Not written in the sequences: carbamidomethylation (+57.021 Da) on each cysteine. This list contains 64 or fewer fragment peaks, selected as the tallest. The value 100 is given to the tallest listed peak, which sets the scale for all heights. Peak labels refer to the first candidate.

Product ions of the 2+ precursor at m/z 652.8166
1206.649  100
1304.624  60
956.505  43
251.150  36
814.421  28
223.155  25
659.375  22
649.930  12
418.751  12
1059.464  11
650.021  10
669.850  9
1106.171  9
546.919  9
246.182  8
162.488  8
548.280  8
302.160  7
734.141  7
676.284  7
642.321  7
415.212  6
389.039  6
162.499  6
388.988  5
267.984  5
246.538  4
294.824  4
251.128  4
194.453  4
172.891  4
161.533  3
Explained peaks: {"a2": 223.155, "y2": 246.182, "b2": 251.150, "b5-H3PO4": 548.280, "y6": 659.375, "y9-H3PO4": 956.505, "b9": 1059.464, "p": 1304.624}
Rank 1: HLS(ph)IDIGNEVK
Estimated probability: 90%
Close rivals: none close
Elemental formula: C53H90N15O21P
Monoisotopic mass: 1303.6173 Da
Error: +1.0 ppm
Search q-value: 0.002
Order not fixed by the main ion series: H1-L2, S3-D5, I6-E9, V10-K11

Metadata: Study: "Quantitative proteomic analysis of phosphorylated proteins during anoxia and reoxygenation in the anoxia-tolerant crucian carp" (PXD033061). The sample was taken from Carassius carassius. Sample details: material: brain; extract: phosphopeptides (TiO2 enrichment). enzyme=trypsin. Recorded on Q Exactive.